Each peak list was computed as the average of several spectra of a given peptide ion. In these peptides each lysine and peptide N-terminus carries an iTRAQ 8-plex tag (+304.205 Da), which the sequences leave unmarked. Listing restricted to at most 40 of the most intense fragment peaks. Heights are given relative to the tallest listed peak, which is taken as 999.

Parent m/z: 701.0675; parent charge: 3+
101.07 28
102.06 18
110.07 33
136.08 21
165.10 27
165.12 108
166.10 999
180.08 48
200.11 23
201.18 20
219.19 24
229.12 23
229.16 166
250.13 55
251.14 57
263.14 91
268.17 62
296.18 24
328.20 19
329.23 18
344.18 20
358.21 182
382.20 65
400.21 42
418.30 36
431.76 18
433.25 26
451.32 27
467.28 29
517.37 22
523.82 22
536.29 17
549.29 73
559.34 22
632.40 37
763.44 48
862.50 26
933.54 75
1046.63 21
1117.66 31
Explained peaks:
mz,ion
229.16,y2
418.30,b1
517.37,b2
632.40,b3
763.44,b4
862.50,b5
933.54,b6
1046.63,b7
1117.66,b8
101.07,imm(Q)
102.06,imm(E)
Peptide: IVN(deam)MVALAVVEAQTQPL
Conf.: 99%
Mods: deamidation on N3
Molecular formula: C87[13C]7H161N22[15N]O28S
Bond coverage: 9 of 16
Source protein: NADP-dependent malic enzyme (maeB, P76558)
Protein positions: 743-759
Stretches of unproven order: V9-Q15, P16-L17

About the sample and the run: The sample is from Escherichia coli. Fragmentation mode: HCD.